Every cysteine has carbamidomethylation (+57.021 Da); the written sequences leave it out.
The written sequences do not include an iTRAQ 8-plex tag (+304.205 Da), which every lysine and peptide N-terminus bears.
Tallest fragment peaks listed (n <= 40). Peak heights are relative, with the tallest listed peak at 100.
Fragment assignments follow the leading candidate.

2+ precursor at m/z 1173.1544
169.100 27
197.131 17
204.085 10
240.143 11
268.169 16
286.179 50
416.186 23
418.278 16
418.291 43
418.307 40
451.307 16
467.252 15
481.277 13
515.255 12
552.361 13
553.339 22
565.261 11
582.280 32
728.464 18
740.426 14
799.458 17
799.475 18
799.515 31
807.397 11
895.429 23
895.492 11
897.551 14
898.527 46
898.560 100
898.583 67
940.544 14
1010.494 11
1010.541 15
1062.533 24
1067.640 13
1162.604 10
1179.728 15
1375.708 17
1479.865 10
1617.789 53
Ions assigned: y(3) 286.179, y(6) 553.339, b(1) 418.291, b(5) 728.464, b(7) 898.560, b(10) 1179.728, b(13) 1479.865, y(3)-H2O 268.169, internal-PAAAAV 481.277
Proposed peptide: IPAAAAVPALANDIEAPAVPVA
Conf.: fairly high, 90%
Formula: C100[13C]7H177N26[15N]O31
Matched intensity: 31%
Precursor neutral mass: 2344.294 Da

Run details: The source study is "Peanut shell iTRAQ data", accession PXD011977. This one is from Arachis hypogaea. Sample details: run type: fraction series; material: shell; extract: high-pH reversed-phase peptide fraction; itraq channels: mixed treatment conditions. Digest: trypsin. The spectra were recorded on TripleTOF 5600.